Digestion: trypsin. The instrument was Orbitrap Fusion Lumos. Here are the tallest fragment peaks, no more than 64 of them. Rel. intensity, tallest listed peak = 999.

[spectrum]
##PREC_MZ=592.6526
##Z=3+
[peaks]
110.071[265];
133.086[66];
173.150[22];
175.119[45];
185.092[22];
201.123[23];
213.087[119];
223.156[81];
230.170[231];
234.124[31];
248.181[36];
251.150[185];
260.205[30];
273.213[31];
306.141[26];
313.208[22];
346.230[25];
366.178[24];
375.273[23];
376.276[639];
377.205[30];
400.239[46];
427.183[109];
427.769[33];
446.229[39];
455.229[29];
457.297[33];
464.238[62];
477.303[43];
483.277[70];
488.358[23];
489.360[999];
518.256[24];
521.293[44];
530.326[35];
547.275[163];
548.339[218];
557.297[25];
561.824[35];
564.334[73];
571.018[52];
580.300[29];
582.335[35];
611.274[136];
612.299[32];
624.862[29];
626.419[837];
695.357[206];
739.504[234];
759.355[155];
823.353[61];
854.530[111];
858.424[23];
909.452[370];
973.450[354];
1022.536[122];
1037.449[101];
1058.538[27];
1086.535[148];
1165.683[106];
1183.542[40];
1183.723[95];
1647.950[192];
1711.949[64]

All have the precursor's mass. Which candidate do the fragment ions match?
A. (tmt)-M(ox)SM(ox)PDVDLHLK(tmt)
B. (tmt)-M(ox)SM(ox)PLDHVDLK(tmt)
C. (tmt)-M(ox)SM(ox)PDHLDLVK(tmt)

Candidate A, (tmt)-M(ox)SM(ox)PDVDLHLK(tmt). Matched b and y ions stand at 13 for A, 6 for B and 7 for C.

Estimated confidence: high
Fragment matches: imm(H) at 110.071 | internal-PD-CO at 185.092 | internal-PD at 213.087 | internal-LH-CO at 223.156 | whole tag at 230.170 | internal-LH at 251.150 | internal-DLH at 366.178 | y1 at 376.276 | b1 at 377.205 | b2-CH4SO at 400.239 | internal-PDVD at 427.183 | y5 2+ at 427.769 | b2-H2O at 446.229 | b2 at 464.238 | y6 2+ at 477.303 | y2 at 489.360 | b3-CH4SO at 547.275 | b3 at 611.274 | y3 at 626.419 | y4 at 739.504 | b5-CH4SO at 759.355 | b5 at 823.353 | y5 at 854.530 | b6-CH4SO at 858.424 | b7-CH4SO at 973.450 | b7 at 1037.449 | b8-CH4SO at 1086.535 | y8 at 1165.683